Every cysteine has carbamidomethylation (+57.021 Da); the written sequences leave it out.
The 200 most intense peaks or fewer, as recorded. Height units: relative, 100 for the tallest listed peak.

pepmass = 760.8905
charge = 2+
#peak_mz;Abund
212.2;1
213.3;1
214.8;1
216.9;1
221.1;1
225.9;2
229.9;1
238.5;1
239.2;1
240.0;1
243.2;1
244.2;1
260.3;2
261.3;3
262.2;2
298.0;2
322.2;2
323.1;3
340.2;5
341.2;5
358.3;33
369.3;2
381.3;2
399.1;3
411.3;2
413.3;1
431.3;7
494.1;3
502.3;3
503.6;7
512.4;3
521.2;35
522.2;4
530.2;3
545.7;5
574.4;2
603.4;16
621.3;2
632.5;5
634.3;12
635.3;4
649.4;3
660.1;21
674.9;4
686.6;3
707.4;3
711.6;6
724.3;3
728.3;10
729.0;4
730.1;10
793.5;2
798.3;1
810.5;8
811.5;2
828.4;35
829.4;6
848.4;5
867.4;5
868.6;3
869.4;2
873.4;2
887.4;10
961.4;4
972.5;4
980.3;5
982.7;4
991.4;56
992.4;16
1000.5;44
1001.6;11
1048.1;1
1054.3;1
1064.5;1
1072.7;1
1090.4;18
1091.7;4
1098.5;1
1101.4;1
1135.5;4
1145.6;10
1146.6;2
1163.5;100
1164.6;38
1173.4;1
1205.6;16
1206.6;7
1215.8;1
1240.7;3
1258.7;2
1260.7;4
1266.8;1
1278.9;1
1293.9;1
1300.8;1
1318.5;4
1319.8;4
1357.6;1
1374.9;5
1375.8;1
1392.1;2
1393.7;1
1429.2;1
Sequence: TTIDVYGHLYPNK - 0.99
Modifications: none | Calculated mass: 1519.7671 Da | Error: -0.4 ppm | Backbone bonds with an ion: 9 of 12 | Source protein: ICEBs1 integrase (int, P96629) | Position in protein: 344-356 | Taxon: Bacillus subtilis | Residues whose order the peaks leave open: G7-H8, N12-K13
Ion assignments:
261.3  y2
340.2  y3-H2O
341.2  y3-NH3
358.3  y3
431.3  b4
502.3  a5
521.2  y4
522.2  y4 iso1
530.2  b5
545.7  y9^2
603.4  y10^2
634.3  y5
635.3  y5 iso1
660.1  y11^2
828.4  y7
829.4  y7 iso1
887.4  b8
972.5  a9
991.4  y8
992.4  y8 iso1
1000.5  b9
1001.6  b9 iso1
1090.4  y9
1135.5  a10
1145.6  b10-H2O
1146.6  b10-H2O iso1
1163.5  b10
1164.6  b10 iso1
1205.6  y10
1206.6  y10 iso1
1260.7  b11

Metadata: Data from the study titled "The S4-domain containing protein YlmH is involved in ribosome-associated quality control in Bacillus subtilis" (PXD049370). Origin (species): Bacillus subtilis subsp. subtilis str. 168. The sample: strain: 168; material: cells; medium: LB; extract: anti-FLAG affinity pull-down, in-gel tryptic digest. The proteins underwent trypsin digestion. Measurements were performed with Q Exactive Plus as the instrument. Fragment tolerance: 0.5 m/z.